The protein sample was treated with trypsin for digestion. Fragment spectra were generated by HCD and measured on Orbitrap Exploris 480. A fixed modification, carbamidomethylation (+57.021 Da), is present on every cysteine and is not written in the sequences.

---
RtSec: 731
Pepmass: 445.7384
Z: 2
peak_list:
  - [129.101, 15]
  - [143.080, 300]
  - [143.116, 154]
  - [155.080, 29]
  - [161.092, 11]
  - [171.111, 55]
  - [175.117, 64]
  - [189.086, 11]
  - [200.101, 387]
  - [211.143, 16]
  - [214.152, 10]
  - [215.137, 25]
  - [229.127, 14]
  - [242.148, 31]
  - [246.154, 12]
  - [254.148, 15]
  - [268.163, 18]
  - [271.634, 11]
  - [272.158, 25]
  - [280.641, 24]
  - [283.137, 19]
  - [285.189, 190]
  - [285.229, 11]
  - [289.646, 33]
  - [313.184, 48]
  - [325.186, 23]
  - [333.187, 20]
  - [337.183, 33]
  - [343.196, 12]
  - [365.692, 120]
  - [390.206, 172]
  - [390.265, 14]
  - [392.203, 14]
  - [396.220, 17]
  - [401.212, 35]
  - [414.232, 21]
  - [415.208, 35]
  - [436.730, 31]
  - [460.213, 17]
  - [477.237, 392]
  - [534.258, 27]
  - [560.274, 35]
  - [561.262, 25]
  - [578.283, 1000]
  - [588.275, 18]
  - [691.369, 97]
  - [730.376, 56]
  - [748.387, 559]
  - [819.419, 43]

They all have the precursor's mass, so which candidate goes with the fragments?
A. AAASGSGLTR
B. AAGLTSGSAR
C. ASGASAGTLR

B, i.e. AAGLTSGSAR.

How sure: 0.99
Interpreted peaks: b2 = 143.080; int. GL-CO = 143.116; int. TS-CO = 161.092; int. GL = 171.111; y1 = 175.117; int. TS = 189.086; b3 = 200.101; int. LT = 215.137; y2-NH3 = 229.127; int. AGL = 242.148; y2 = 246.154; int. GLT-H2O = 254.148; int. GLT = 272.158; y6-H2O++ = 280.641; a4 = 285.189; y6++ = 289.646; b4 = 313.184; y3 = 333.187; y7-H2O++ = 337.183; int. AGLT = 343.196; y8-H2O++ = 365.692; y4 = 390.206; b5-H2O = 396.220; y9-H2O++ = 401.212; b5 = 414.232; prec-H2O++ = 436.730; y5-NH3 = 460.213; y5 = 477.237; y6-H2O = 560.274; y6-NH3 = 561.262; y6 = 578.283; y7 = 691.369; y8-H2O = 730.376; y8 = 748.387; y9 = 819.419